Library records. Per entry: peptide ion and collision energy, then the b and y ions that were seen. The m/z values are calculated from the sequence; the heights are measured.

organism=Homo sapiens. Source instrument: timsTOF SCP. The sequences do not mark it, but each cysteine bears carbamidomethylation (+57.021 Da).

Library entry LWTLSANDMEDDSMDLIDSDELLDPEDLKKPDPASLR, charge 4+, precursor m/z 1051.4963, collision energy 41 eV
  m/z=300.171, abundance=100, ann=b2
  m/z=401.218, abundance=39, ann=b3
  m/z=442.253, abundance=74, ann=y8^2+
  m/z=514.302, abundance=50, ann=b4
  m/z=543.325, abundance=52, ann=y5
  m/z=601.334, abundance=42, ann=b5
  m/z=672.372, abundance=56, ann=b6
  m/z=733.404, abundance=21, ann=y13^2+
  m/z=755.405, abundance=28, ann=y7
  m/z=786.414, abundance=48, ann=b7
  m/z=790.918, abundance=52, ann=y14^2+
  m/z=847.460, abundance=77, ann=y15^2+
  m/z=901.441, abundance=32, ann=b8
  m/z=904.002, abundance=13, ann=y16^2+
  m/z=968.523, abundance=43, ann=y17^2+
  m/z=1026.036, abundance=52, ann=y18^2+
  m/z=1032.482, abundance=34, ann=b9
  m/z=1069.552, abundance=64, ann=y19^2+
  m/z=1127.066, abundance=51, ann=y20^2+
  m/z=1161.525, abundance=40, ann=b10
  m/z=1183.608, abundance=56, ann=y21^2+

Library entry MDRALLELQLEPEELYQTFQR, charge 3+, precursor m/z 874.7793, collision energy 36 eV
  m/z=340.180, abundance=61, ann=y5^2+
  m/z=415.215, abundance=79, ann=b7^2+
  m/z=450.246, abundance=62, ann=y3
  m/z=471.758, abundance=97, ann=b8^2+
  m/z=535.787, abundance=54, ann=b9^2+
  m/z=551.294, abundance=63, ann=y4
  m/z=587.297, abundance=46, ann=b5
  m/z=592.329, abundance=100, ann=b10^2+
  m/z=655.822, abundance=85, ann=y10^2+
  m/z=656.850, abundance=79, ann=b11^2+
  m/z=679.352, abundance=69, ann=y5
  m/z=700.381, abundance=68, ann=b6
  m/z=720.344, abundance=85, ann=y11^2+
  m/z=829.424, abundance=68, ann=b7
  m/z=842.416, abundance=22, ann=y6
  m/z=942.508, abundance=84, ann=b8
  m/z=955.500, abundance=8, ann=y7
  m/z=1036.522, abundance=83, ann=b17^2+
  m/z=1070.566, abundance=64, ann=b9
  m/z=1188.632, abundance=56, ann=y19^2+
  m/z=1310.638, abundance=21, ann=y10
  m/z=1312.693, abundance=41, ann=b11

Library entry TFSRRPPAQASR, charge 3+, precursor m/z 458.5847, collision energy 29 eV
  m/z=315.172, abundance=41, ann=y6^2+
  m/z=324.682, abundance=6, ann=b5^2+
  m/z=333.188, abundance=51, ann=y3
  m/z=461.247, abundance=100, ann=y4
  m/z=532.284, abundance=79, ann=y5
  m/z=600.318, abundance=64, ann=b11^2+
  m/z=629.337, abundance=72, ann=y6
  m/z=648.358, abundance=35, ann=b5
  m/z=726.389, abundance=54, ann=y7

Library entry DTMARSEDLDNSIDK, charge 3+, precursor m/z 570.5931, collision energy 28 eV
  m/z=375.224, abundance=24, ann=y3
  m/z=462.256, abundance=21, ann=y4
  m/z=576.299, abundance=22, ann=y5
  m/z=646.310, abundance=36, ann=y11^2+
  m/z=681.828, abundance=40, ann=y12^2+
  m/z=691.326, abundance=24, ann=y6
  m/z=747.349, abundance=100, ann=y13^2+
  m/z=791.335, abundance=21, ann=b7
  m/z=906.362, abundance=28, ann=b8
  m/z=919.437, abundance=15, ann=y8

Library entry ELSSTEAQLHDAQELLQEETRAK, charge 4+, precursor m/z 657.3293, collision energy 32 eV
  m/z=243.134, abundance=57, ann=b2
  m/z=367.196, abundance=42, ann=y6^2+
  m/z=431.225, abundance=85, ann=y7^2+
  m/z=475.299, abundance=43, ann=y4
  m/z=487.767, abundance=47, ann=y8^2+
  m/z=604.341, abundance=47, ann=y5
  m/z=705.828, abundance=67, ann=b13^2+
  m/z=708.378, abundance=57, ann=y12^2+
  m/z=733.384, abundance=95, ann=y6
  m/z=765.892, abundance=100, ann=y13^2+
  m/z=770.350, abundance=95, ann=b14^2+
  m/z=826.892, abundance=49, ann=b15^2+
  m/z=834.421, abundance=33, ann=y14^2+
  m/z=846.384, abundance=78, ann=b8
  m/z=861.442, abundance=25, ann=y7
  m/z=890.963, abundance=8, ann=y15^2+
  m/z=959.468, abundance=96, ann=b9
  m/z=974.527, abundance=8, ann=y8
  m/z=990.511, abundance=77, ann=y17^2+

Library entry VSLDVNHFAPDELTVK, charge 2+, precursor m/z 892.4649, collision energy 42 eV
  m/z=246.181, abundance=23, ann=y2
  m/z=347.229, abundance=72, ann=y3
  m/z=415.219, abundance=54, ann=b4
  m/z=460.313, abundance=24, ann=y4
  m/z=514.287, abundance=37, ann=b5
  m/z=589.356, abundance=57, ann=y5
  m/z=628.330, abundance=28, ann=b6
  m/z=704.383, abundance=27, ann=y6
  m/z=765.389, abundance=66, ann=b7
  m/z=801.435, abundance=49, ann=y7
  m/z=872.472, abundance=100, ann=y8
  m/z=912.457, abundance=49, ann=b8
  m/z=983.495, abundance=53, ann=b9
  m/z=1019.541, abundance=70, ann=y9
  m/z=1080.547, abundance=26, ann=b10
  m/z=1156.600, abundance=28, ann=y10
  m/z=1195.574, abundance=20, ann=b11
  m/z=1270.643, abundance=27, ann=y11
  m/z=1324.617, abundance=22, ann=b12
  m/z=1369.711, abundance=26, ann=y12
  m/z=1484.738, abundance=28, ann=y13
  m/z=1538.749, abundance=7, ann=b14
  m/z=1637.817, abundance=19, ann=b15

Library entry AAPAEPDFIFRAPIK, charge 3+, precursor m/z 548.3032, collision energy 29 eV
  m/z=357.250, abundance=86, ann=y3
  m/z=428.287, abundance=54, ann=y4
  m/z=496.308, abundance=98, ann=y8^2+
  m/z=537.267, abundance=16, ann=b6
  m/z=553.821, abundance=96, ann=y9^2+
  m/z=602.348, abundance=93, ann=y10^2+
  m/z=652.294, abundance=99, ann=b7
  m/z=666.869, abundance=100, ann=y11^2+
  m/z=702.388, abundance=88, ann=y12^2+
  m/z=731.456, abundance=67, ann=y6
  m/z=750.914, abundance=77, ann=y13^2+
  m/z=799.362, abundance=43, ann=b8
  m/z=844.540, abundance=56, ann=y7
  m/z=991.609, abundance=66, ann=y8
  m/z=1106.636, abundance=59, ann=y9
  m/z=1203.688, abundance=47, ann=y10

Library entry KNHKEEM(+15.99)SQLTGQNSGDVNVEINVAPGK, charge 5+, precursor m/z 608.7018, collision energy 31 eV
  m/z=301.187, abundance=82, ann=y3
  m/z=372.224, abundance=67, ann=y4
  m/z=471.293, abundance=51, ann=y5
  m/z=564.759, abundance=69, ann=b9^2+
  m/z=585.336, abundance=78, ann=y6
  m/z=621.301, abundance=58, ann=b10^2+
  m/z=671.825, abundance=90, ann=b11^2+
  m/z=698.420, abundance=100, ann=y7
  m/z=700.335, abundance=58, ann=b12^2+
  m/z=764.365, abundance=83, ann=b13^2+
  m/z=766.384, abundance=61, ann=b6
  m/z=821.386, abundance=79, ann=b14^2+
  m/z=827.462, abundance=38, ann=y8
  m/z=913.420, abundance=44, ann=b7
  m/z=926.531, abundance=18, ann=y9
  m/z=950.926, abundance=18, ann=b17^2+
  m/z=1000.461, abundance=68, ann=b18^2+
  m/z=1040.573, abundance=39, ann=y10
  m/z=1241.594, abundance=6, ann=b10

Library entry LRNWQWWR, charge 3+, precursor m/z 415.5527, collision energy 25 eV
  m/z=270.192, abundance=100, ann=b2
  m/z=361.198, abundance=57, ann=y2
  m/z=384.235, abundance=98, ann=b3
  m/z=547.278, abundance=40, ann=y3
  m/z=570.315, abundance=55, ann=b4
  m/z=675.336, abundance=45, ann=y4
  m/z=698.373, abundance=76, ann=b5